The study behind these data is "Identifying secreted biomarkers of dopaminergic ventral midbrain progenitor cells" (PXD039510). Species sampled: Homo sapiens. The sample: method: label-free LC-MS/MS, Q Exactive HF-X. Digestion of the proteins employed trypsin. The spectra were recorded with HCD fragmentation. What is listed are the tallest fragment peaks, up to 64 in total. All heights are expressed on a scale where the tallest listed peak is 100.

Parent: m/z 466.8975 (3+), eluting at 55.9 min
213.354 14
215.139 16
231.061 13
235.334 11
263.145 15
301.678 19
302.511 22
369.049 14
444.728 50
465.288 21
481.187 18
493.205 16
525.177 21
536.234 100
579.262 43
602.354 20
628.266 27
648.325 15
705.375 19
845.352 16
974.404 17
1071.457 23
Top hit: LTLPEEHPC[+119.0041]LK [0.85]; or something else [0.15]
Chemical formula: C60H99N15O19S2
Mass error: +1.7 ppm
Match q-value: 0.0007
From protein: Cadherin EGF LAG seven-pass G-type receptor 2 (CELSR2, Q9HCU4)
Organism: Homo sapiens
Measured neutral mass: 1397.671 Da
Explained peaks: 215.139: b2, 493.205: int. PEEH, 536.234: y8²⁺, 579.262: y4, 974.404: y7, 1071.457: y8